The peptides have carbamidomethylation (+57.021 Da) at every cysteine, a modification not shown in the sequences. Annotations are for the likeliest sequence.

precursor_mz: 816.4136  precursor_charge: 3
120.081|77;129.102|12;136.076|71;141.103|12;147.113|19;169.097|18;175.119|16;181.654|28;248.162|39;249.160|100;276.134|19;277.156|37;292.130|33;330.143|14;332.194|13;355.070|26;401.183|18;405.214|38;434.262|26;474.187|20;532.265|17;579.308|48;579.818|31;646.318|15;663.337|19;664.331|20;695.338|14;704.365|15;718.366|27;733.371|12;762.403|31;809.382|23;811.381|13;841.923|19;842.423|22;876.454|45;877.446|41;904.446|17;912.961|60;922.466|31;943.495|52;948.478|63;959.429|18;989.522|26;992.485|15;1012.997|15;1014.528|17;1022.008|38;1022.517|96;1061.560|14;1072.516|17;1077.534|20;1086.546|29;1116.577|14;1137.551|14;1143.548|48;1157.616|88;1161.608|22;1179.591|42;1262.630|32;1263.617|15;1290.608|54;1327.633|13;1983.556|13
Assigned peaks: 147.113 -> y1 +K, 248.162 -> y2 +T, 434.262 -> y4 +SV, 663.337 -> y6 +ND, 762.403 -> y7 +V, 876.454 -> y8 +N, 989.522 -> y9 +I, 1157.616 -> y11 +PA, 579.308 -> y11++, 841.923 -> y16++, 877.446 -> y17++ +A, 912.961 -> y18++ +A, 948.478 -> y19++ +A, 1022.008 -> y20++ +F, 277.156 -> b2 +LY, 405.214 -> b3 +Q, 959.429 -> b9, 1072.516 -> b10 +L, 1143.548 -> b11 +A, 1290.608 -> b12 +F, 129.102 -> y1-H2O, 532.265 -> y5-NH3, 904.446 -> y18-NH3++, 1012.997 -> y20-H2O++, 1077.534 -> y21-NH3++, 249.160 -> a2, 1262.630 -> a12, 141.103 -> int(PA-CO), 169.097 -> int(PA), 276.134 -> int(QF), 292.130 -> int(YQ), 120.081 -> F immonium, 136.076 -> Y immonium, 842.423 -> y16++ M+1
Hits:
1. LYQFAAAGDLAFPAINVNDSVTK, carrying a sodium ion in place of a proton (+21.982 Da) at an undetermined site (prob. 90%)

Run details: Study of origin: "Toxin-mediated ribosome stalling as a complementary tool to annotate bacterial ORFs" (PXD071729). Source species: Mycobacterium tuberculosis H37Rv. Peptides were generated by digestion with trypsin. MS instrument: Orbitrap Eclipse.